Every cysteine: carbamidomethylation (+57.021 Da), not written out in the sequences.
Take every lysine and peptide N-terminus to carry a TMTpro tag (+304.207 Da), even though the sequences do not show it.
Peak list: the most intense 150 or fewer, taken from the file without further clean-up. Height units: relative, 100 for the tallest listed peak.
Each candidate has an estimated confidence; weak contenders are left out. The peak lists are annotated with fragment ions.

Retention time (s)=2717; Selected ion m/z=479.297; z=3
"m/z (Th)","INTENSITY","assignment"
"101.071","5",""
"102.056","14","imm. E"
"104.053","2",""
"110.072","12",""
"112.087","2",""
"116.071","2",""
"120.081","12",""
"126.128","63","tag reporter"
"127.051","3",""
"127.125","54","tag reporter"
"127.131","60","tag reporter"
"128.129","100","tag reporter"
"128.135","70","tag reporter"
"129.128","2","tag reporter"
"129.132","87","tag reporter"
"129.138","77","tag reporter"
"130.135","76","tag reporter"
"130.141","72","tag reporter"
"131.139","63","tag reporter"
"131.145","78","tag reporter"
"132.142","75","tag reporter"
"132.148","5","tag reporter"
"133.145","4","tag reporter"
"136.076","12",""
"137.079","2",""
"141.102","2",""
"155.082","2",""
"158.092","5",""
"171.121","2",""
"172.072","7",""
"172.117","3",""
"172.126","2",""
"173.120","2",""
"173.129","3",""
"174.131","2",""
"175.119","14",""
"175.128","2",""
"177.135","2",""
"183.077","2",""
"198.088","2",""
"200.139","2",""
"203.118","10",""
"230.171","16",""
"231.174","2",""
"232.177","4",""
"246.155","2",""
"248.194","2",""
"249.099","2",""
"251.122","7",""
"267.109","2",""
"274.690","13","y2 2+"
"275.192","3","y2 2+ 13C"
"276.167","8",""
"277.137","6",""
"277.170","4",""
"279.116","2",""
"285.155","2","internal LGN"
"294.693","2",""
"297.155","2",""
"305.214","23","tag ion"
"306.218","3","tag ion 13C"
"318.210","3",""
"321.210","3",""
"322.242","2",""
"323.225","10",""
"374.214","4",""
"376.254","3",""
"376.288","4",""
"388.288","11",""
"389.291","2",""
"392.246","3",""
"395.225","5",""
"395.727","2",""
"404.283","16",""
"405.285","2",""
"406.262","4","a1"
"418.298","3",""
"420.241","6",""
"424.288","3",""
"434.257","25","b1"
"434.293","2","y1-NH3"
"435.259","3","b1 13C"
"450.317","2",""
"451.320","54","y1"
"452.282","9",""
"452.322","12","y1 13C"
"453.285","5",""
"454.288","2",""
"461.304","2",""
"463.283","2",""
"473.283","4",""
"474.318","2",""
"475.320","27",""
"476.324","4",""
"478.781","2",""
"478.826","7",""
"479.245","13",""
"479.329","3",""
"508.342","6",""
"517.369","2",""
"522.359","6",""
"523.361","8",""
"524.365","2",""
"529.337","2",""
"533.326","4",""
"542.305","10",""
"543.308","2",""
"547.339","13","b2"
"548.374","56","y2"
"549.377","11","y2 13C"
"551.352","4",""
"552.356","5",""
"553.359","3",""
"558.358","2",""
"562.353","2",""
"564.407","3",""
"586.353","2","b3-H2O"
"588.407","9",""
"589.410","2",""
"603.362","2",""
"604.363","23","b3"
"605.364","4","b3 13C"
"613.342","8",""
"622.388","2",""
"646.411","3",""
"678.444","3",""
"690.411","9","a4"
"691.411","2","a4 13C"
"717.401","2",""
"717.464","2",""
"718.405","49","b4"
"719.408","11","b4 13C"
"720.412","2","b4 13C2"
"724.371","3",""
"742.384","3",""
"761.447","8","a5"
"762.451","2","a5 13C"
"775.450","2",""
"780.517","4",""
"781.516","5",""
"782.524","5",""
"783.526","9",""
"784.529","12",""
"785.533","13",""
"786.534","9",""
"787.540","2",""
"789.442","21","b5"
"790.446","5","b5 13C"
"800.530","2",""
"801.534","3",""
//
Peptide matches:
1) ELGNAVPK, 0.99
Mods: only the fixed ones | Elemental formula: C52[13C]14H112N12[15N]4O18 | Explained intensity: 71% | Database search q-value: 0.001 | Protein: Oxaloacetate tautomerase FAHD1, mitochondrial (FAHD1, Q93ZE5) | Species: Arabidopsis thaliana | Residues the ladder does not order: none

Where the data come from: Organism of origin: Arabidopsis thaliana. Sample details: material: seedlings; medium: MS solid medium. enzyme=trypsin. The spectra come from Q Exactive HF, and fragmentation was by HCD.